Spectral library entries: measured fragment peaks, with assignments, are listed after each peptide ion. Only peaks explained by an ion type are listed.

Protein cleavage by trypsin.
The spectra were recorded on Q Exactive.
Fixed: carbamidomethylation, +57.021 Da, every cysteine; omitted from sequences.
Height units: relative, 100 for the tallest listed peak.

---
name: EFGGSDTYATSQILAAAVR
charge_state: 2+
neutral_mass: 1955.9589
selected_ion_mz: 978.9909
peakList:
  115.051: 4.3  # internal-GG
  120.082: 21.9  # immonium F
  136.076: 9.3  # immonium Y
  145.061: 4.9  # internal-GS
  158.093: 3.8  # y1-NH3
  175.120: 26.5  # y1
  184.072: 6.7  # internal-GGS-H2O
  199.072: 2.1  # internal-DT-H2O
  202.083: 7.4  # internal-GGS
  207.113: 3.7  # internal-YA-CO
  216.098: 5.2  # internal-SQ
  217.081: 5.8  # internal-DT
  235.109: 4.1  # internal-YA
  237.124: 5.9  # internal-TY-CO
  249.124: 25.6  # a2
  259.108: 24.6  # b2-H2O
  260.088: 2.9  # internal-GSD
  265.119: 3.0  # internal-TY
  274.189: 7.0  # y2
  277.118: 3.9  # b2
  286.104: 5.7  # internal-SDT-H2O
  304.114: 3.3  # internal-SDT
  316.130: 11.8  # b3-H2O
  317.109: 7.4  # internal-GGSD
  327.203: 2.0  # internal-LAAA
  334.140: 2.3  # b3
  345.225: 11.1  # y3
  361.136: 3.4  # internal-GSDT
  373.151: 8.3  # b4-H2O
  416.263: 18.6  # y4
  460.185: 10.3  # b5-H2O
  487.301: 24.6  # y5
  575.209: 3.1  # b6-H2O
  600.386: 26.6  # y6
  676.256: 13.6  # b7-H2O
  713.467: 18.4  # y7
  841.527: 19.7  # y8
  928.558: 46.6  # y9
  1029.608: 80.0  # y10
  1082.629: 4.0  # y11-H2O
  1100.645: 100.0  # y11
  1263.710: 61.7  # y12
  1364.756: 31.3  # y13
  1479.770: 16.1  # y14
  1566.801: 4.0  # y15
Posterior probability: 99%

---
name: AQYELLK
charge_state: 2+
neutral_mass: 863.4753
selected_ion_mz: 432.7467
peakList:
  101.071: 68.0  # immonium Q
  102.056: 10.5  # immonium E
  129.103: 65.3  # y1-H2O
  130.087: 61.9  # y1-NH3
  136.076: 100.0  # immonium Y
  147.113: 88.6  # y1
  183.077: 42.2  # b2-NH3
  200.103: 40.1  # b2
  260.197: 68.3  # y2
  373.282: 34.1  # y3
  406.199: 45.7  # internal-YEL
  502.322: 14.9  # y4
  665.392: 19.9  # y5
Posterior probability: 98%

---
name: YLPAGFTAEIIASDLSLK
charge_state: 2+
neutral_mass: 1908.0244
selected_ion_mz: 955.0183
peakList:
  120.082: 27.2  # immonium F
  129.102: 20.9  # y1-H2O
  130.086: 14.9  # y1-NH3
  136.076: 100.0  # immonium Y
  141.102: 68.0  # internal-PA-CO
  147.113: 48.4  # y1
  169.097: 68.5  # internal-PA
  201.124: 18.7  # internal-LS
  226.119: 74.4  # internal-PAG
  243.133: 34.7  # internal-EI
  249.160: 78.7  # a2
  260.197: 28.6  # y2
  274.104: 10.0  # internal-ASD
  277.155: 23.2  # b2
  302.134: 11.4  # internal-TAE
  347.228: 26.7  # y3
  373.185: 26.8  # internal-PAGF
  460.312: 30.3  # y4
  575.336: 9.4  # y5
  662.367: 26.6  # y6
  733.405: 66.2  # y7
  846.490: 65.5  # y8
  959.570: 34.5  # y9
  1088.614: 24.0  # y10
  1159.645: 41.0  # y11
  1260.706: 48.8  # y12
  1464.778: 25.2  # y14
  1632.879: 73.6  # y16
Posterior probability: 99%